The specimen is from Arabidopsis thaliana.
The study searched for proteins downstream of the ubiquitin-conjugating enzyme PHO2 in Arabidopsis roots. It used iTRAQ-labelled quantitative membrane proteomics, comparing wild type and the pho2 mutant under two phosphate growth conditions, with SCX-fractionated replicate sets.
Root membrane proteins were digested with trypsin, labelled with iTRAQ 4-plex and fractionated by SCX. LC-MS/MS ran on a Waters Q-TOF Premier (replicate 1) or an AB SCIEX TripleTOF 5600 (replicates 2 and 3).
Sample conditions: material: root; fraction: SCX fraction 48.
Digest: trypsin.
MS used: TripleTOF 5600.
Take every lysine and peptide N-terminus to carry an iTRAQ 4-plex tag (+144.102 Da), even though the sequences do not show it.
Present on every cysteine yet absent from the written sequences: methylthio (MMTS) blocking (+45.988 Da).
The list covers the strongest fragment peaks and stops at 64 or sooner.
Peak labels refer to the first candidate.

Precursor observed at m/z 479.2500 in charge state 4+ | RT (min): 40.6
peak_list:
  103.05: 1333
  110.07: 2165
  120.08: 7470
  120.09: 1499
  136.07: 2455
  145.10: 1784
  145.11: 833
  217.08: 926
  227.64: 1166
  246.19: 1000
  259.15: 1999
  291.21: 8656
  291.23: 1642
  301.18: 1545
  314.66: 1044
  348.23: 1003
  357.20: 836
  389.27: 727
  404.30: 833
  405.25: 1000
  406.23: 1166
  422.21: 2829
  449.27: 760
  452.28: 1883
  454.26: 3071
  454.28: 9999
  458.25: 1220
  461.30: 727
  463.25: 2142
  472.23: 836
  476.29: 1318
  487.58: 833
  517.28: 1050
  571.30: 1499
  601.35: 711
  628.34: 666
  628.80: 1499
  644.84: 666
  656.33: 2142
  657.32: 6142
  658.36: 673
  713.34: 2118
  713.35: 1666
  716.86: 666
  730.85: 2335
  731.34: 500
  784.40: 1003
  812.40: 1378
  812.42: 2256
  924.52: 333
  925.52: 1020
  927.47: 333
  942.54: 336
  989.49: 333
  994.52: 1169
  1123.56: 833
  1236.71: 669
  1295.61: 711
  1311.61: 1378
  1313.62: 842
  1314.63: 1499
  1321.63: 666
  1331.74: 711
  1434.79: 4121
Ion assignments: 454.28 -> y2, 227.64 -> y2(2+), 601.35 -> y3, 301.18 -> y3(2+), 658.36 -> y4, 259.15 -> b1, 422.21 -> b2, 656.33 -> b4, 713.35 -> b5, 812.42 -> b6, 925.52 -> b7, 463.25 -> b7(2+), 571.30 -> b9(2+), 628.80 -> b10(2+), 1313.62 -> b11, 657.32 -> b11(2+), 730.85 -> b12(2+), 994.52 -> b8-H2O, 1123.56 -> b9-H2O, 1295.61 -> b11-H2O
Best match: NYPHGVLSEDGFYK, high
Modified residues: only the fixed ones; Calculated mass: 1912.9563 Da; Bonds covered: 10 of 13; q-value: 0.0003